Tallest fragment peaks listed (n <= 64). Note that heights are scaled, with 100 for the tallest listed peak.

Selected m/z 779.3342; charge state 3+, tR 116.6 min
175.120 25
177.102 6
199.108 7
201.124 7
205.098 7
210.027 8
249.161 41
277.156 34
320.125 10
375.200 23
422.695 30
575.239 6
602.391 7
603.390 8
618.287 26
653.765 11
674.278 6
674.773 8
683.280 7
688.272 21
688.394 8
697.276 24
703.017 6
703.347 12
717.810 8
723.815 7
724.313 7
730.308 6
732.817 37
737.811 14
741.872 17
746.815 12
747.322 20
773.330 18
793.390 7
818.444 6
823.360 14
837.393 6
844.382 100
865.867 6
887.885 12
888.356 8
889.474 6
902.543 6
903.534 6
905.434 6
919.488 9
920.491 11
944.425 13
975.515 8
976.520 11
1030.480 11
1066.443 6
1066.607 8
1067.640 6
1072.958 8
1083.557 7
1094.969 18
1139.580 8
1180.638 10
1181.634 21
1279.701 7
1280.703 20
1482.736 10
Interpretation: FGDELETAYLESVPEGADAER + a calcium ion in place of two protons (+37.947 Da) (site open) 0.90
Peaks accounted for: y1 (175.120) | a2 (177.102) | b2 (205.098) | b3 (320.125) | y3 (375.200) | y8^2 (422.695) | y6 (618.287) | y7-NH3 (730.308) | p-H2O^3 (773.330) | y15^2 (823.360) | y8 (844.382) | y16^2 (887.885) | y17^2 (944.425) | y10 (1030.480) | y20^2 (1094.969)

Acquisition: Protein cleavage by trypsin. Instrument for these spectra: Q Exactive.